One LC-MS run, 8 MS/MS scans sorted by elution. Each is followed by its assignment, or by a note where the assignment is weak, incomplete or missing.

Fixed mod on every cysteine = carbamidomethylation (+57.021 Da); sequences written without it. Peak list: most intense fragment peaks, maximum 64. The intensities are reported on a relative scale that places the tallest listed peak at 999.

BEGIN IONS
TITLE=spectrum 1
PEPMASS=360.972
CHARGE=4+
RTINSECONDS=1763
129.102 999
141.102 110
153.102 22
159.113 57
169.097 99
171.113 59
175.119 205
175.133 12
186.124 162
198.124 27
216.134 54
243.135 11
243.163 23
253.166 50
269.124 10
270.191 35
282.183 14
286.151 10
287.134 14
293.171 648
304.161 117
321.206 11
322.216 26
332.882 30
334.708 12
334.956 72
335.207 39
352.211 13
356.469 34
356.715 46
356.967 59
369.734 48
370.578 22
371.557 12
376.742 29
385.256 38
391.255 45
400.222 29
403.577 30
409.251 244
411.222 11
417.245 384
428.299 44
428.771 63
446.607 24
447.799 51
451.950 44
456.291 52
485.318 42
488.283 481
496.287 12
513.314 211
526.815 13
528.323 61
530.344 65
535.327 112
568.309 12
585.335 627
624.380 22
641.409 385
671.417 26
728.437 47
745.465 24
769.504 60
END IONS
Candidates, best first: {"SKIRSVGKPALER": 0.99}
Ion assignments: 293.17 y5(2+); 585.34 y5; 488.28 y4; 417.25 y3; 409.25 y11(3+); 175.12 y1; 186.12 internal GK; 304.16 y2; 141.10 internal PA-28; 169.10 internal PA; 428.77 b8(2+); 356.97 prec-17(4+) iso1; 216.13 b2; 456.29 internal IRSV; 728.44 b7; 356.72 prec-17(4+); 451.95 y12(3+); 485.32 b4; 270.19 internal IR; 356.47 prec-18(4+); 400.22 y3-17; 198.12 b2-18; 671.42 b6; 243.16 b4(2+); 282.18 internal PAL; 287.13 y2-17; 568.31 y5-17; 371.56 y10(3+); 243.14 internal LE; 411.22 internal PALE; 286.15 y2-18

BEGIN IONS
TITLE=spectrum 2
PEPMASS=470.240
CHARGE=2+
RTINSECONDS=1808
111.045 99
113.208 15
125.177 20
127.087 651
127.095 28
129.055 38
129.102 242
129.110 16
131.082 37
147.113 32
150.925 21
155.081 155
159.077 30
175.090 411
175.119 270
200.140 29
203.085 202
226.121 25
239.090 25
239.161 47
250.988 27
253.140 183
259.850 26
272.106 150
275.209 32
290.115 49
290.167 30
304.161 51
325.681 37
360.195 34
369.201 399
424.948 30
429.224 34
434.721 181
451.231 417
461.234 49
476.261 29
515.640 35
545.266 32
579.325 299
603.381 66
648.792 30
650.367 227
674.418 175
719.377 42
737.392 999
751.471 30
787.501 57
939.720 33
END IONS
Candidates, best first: {"AMSAKFER": 0.99}
Ion assignments: 737.39 y6; 451.23 y3; 175.09 a2; 369.20 y6(2+); 579.33 y4; 175.12 y1; 650.37 y5; 203.09 b2; 434.72 y7(2+); 272.11 b3-18; 304.16 y2; 290.12 b3; 461.23 prec-18(2+); 719.38 y6-18; 325.68 y5(2+); 131.08 internal SA-28; 360.20 y6-18(2+); 159.08 internal SA; 290.17 y4(2+); 200.14 internal AK

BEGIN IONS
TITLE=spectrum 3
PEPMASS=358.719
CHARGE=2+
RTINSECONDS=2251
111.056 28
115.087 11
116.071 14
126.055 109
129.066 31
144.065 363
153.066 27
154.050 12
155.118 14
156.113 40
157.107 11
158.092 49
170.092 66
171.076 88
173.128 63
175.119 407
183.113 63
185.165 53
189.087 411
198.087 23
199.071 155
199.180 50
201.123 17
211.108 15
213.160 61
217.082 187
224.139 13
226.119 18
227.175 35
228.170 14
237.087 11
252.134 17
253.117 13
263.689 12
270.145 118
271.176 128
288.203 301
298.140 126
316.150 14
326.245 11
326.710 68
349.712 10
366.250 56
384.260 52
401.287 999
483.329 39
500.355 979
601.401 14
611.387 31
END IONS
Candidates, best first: {"DTVLLR": 0.95}
Ion assignments: 401.29 y3; 500.36 y4; 189.09 a2; 175.12 y1; 288.20 y2; 217.08 b2; 199.07 b2-18; 271.18 y2-17; 298.14 b3-18; 173.13 internal TV-28; 183.11 internal TV-18; 213.16 internal VL; 185.17 internal VL-28; 384.26 y3-17; 199.18 internal LL-28; 158.09 y1-17; 483.33 y4-17; 227.18 internal LL; 201.12 internal TV; 316.15 b3; 601.40 y5; 157.11 y1-18; 326.25 internal VLL; 349.71 prec-18(2+)

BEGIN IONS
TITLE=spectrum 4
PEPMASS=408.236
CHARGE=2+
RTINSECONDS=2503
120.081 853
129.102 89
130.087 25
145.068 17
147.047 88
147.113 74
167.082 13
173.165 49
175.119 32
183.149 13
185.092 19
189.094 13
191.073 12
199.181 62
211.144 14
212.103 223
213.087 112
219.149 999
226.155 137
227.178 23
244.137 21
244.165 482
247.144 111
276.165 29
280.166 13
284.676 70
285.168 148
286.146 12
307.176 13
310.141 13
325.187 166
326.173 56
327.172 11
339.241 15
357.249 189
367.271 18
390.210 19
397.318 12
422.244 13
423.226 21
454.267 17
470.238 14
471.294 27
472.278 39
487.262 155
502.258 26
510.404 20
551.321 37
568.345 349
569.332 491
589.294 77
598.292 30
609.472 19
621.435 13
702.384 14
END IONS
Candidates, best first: {"FVPN[Deamidated]LPK": 0.99}
Ion assignments: 219.15 a2; 120.08 imm(F); 569.33 y5; 244.17 y2; 357.25 y3; 285.17 y5(2+); 226.16 y2-18; 213.09 internal PN[Deamidated]; 247.14 b2; 129.10 y1-18; 147.11 y1; 326.17 internal PN[Deamidated]L; 472.28 y4; 130.09 y1-17; 423.23 internal PN[Deamidated]LP; 185.09 internal PN[Deamidated]-28; 454.27 y4-18; 339.24 y3-18; 211.14 internal LP; 183.15 internal LP-28

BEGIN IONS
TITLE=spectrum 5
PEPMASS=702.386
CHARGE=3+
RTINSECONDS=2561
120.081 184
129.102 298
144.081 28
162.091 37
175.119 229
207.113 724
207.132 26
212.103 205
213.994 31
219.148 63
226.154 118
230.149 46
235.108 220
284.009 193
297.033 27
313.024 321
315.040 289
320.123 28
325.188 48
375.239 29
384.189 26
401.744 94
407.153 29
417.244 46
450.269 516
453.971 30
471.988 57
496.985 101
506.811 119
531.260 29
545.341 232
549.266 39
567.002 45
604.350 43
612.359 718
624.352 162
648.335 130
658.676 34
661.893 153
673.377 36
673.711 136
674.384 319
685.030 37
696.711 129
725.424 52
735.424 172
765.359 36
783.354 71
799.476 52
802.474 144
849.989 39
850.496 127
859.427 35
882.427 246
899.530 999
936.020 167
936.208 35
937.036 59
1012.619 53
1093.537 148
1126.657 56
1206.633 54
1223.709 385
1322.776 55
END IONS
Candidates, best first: {"SFGDTKFVPNLPKEKLER": 0.99}
Ion assignments: 899.53 y7; 207.11 a2; 612.36 y10(2+); 450.27 y7(2+); 1223.71 y10; 674.38 y5; 882.43 b8; 545.34 y4; 175.12 y1; 235.11 b2; 212.10 internal PN; 120.08 imm(F); 735.42 y12(2+); 936.02 y16(2+); 624.35 y16(3+); 661.89 y11(2+); 1093.54 b10; 802.47 y6; 696.71 prec-17(3+); 506.81 y8(2+); 226.15 internal PK; 401.74 y6(2+); 1126.66 y9; 1322.78 y11; 1206.63 b11; 1012.62 y8; 725.42 internal PKEKLE; 799.48 y13(2+); 325.19 internal PNL; 417.24 y3; 230.15 internal TK; 849.99 y14(2+); 765.36 b7-18; 673.38 y17(3+); 407.15 b4; 375.24 internal KFV; 320.12 internal FGD

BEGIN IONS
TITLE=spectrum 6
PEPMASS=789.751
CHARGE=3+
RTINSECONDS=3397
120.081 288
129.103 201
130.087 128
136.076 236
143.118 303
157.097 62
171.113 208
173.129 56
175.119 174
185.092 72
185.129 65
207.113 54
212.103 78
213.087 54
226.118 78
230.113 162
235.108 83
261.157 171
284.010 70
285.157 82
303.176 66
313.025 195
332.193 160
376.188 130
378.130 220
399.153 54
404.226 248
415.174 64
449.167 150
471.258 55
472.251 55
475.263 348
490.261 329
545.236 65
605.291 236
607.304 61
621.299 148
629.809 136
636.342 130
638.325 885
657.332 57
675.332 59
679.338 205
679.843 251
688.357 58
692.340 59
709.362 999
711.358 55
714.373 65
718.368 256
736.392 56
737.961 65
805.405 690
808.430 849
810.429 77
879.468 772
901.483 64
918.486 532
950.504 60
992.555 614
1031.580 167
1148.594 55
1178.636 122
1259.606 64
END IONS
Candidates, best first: {"QTEGFKN[Deamidated]VSLGNVLAVAYATQR": 0.55, "QTEGFKNVSLGN[Deamidated]VLAVAYATQR": 0.30}
Too few site-determining ions to place the modification firmly.
Ion assignments for the leading candidate: 709.36 y6; 638.33 y5; 808.43 y7; 879.47 y8; 992.56 y9; 475.26 y4; 143.12 internal LG-28; 120.08 imm(F); 679.84 b13-18(2+) iso1; 404.23 y3; 136.08 imm(Y); 171.11 internal LG; 679.34 b13-18(2+); 175.12 y1; 230.11 b2; 621.30 y5-17; 629.81 b12-18(2+); 235.11 internal AY; 285.16 internal LGN; 212.10 b2-18; 303.18 y2; 545.24 b5-18; 185.13 internal LA; 692.34 y6-17; 213.09 b2-17; 207.11 internal AY-28; 399.15 b4-17

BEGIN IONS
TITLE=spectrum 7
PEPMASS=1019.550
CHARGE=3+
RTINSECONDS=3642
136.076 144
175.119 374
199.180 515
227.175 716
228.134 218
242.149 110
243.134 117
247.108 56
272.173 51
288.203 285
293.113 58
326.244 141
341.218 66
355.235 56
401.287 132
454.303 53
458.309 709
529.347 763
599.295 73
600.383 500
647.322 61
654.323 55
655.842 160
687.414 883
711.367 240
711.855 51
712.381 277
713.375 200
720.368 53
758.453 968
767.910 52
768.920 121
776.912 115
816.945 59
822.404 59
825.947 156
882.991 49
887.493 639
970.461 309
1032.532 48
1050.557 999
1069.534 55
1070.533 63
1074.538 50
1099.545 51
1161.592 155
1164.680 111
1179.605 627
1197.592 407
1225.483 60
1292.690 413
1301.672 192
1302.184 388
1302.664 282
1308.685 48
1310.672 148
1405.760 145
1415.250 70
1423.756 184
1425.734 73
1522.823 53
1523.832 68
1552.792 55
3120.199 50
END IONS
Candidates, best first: {"LIVQPNTRLEGSDVQLLEYEASAAGLIR with an M+1 precursor": 0.85}
Ion assignments: 1050.56 y10; 758.45 y8; 687.41 y7; 529.35 y5; 227.18 b2; 458.31 y4; 887.49 y9; 1179.61 y11; 199.18 a2; 600.38 y6; 1292.69 y12; 1302.18 y24(2+) iso1; 175.12 y1; 288.20 y2; 712.38 b13(2+); 228.13 internal VQ; 1301.67 y24(2+); 1423.76 b13; 825.95 b15(2+); 1161.59 y11-18; 1405.76 y13; 136.08 imm(Y); 326.24 b3; 401.29 y3; 243.13 internal LE; 1164.68 b10; 242.15 internal QL; 1415.25 y26(2+); 1523.83 b14 iso1; 341.22 internal IVQ; 816.95 y15(2+); 293.11 internal EY; 355.24 internal QLL; 454.30 b4; 1522.82 b14

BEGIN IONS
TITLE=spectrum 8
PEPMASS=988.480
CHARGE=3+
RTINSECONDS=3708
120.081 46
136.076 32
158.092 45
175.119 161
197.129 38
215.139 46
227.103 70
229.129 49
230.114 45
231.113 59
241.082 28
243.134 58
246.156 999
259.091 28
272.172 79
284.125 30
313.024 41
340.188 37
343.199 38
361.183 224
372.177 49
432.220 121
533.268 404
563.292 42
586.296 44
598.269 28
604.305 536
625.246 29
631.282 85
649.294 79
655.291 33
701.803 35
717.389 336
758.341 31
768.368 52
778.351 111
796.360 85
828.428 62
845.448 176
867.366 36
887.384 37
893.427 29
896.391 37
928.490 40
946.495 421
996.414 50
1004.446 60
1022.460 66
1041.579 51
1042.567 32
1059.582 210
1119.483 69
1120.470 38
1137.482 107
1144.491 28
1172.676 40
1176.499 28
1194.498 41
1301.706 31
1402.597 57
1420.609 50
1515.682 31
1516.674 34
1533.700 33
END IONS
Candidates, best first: {"[Acetyl]-SFSERFPEDGPELEEILTQLATADAR": 0.99}
Ion assignments: 246.16 y2; 604.31 y6; 946.50 y9; 533.27 y5; 717.39 y7; 361.18 y3; 1059.58 y10; 845.45 y8; 175.12 y1; 432.22 y4; 778.35 b6-18; 1137.48 b9; 796.36 b6; 631.28 b5-18; 649.29 b5; 227.10 internal PE; 1119.48 b9-18; 1022.46 b8; 828.43 y8-17; 1004.45 b8-18; 243.13 internal EL; 1402.60 b12-18; 768.37 a6; 1041.58 y10-18; 1420.61 b12; 229.13 y2-17; 372.18 internal ELE; 120.08 imm(F); 215.14 internal LT; 230.11 internal TQ; 158.09 y1-17; 586.30 y6-18; 1194.50 b10; 928.49 y9-18; 343.20 internal LTQ; 197.13 internal LT-18; 887.38 b15-18(2+); 896.39 b15(2+); 340.19 internal PEL; 701.80 b12-18(2+); 1516.67 b13-18 iso1; 1533.70 b13; 758.34 b13-18(2+); 1301.71 y12; 1515.68 b13-18; 284.13 internal GPE; 625.25 internal PEDGPE; 259.09 internal EE; 241.08 internal EE-18; 598.27 internal PELEE; 1176.50 b10-18

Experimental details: Sample from Homo sapiens. Digestion: trypsin. The peptide ions were fragmented by HCD.